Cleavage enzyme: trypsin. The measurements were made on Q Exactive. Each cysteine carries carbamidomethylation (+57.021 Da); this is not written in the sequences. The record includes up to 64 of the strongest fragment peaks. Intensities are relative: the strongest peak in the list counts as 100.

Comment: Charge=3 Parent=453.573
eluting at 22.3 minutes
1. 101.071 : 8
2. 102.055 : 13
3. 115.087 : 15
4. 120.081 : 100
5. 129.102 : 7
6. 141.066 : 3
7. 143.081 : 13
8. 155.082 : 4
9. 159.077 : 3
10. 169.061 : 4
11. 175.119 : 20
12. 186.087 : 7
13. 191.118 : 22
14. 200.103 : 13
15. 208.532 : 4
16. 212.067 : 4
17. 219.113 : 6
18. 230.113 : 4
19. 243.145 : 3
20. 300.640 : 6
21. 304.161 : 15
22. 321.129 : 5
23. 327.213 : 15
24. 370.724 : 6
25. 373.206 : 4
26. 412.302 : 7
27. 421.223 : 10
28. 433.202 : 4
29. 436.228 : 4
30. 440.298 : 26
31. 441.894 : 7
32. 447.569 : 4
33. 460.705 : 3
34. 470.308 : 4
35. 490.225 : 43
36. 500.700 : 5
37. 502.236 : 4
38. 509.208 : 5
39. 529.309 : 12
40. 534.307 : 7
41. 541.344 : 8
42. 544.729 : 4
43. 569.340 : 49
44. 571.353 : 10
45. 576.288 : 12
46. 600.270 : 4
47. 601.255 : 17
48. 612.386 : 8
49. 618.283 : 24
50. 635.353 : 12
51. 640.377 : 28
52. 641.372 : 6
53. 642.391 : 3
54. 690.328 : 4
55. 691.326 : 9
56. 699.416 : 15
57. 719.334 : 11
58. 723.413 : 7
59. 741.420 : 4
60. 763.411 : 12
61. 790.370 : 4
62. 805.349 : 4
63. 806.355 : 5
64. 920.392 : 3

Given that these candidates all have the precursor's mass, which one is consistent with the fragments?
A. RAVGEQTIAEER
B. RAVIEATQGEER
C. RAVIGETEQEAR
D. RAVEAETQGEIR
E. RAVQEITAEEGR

Answer: B
Series b and y, matched ions: 4 for A, 12 for B, 3 for C, 2 for D and 3 for E.

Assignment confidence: very strong
Annotated peaks: 101.071: immonium Q, 102.055: immonium E, 175.119: y1, 300.640: y5-H2O^2, 304.161: y2, 327.213: b3, 412.302: a4, 433.202: y3, 440.298: b4, 447.569: p-H2O^3, 490.225: y4, 541.344: a5, 569.340: b5, 600.270: y5-H2O, 601.255: y5-NH3, 612.386: a6, 618.283: y5, 640.377: b6, 719.334: y6, 723.413: b7-H2O, 741.420: b7, 790.370: y7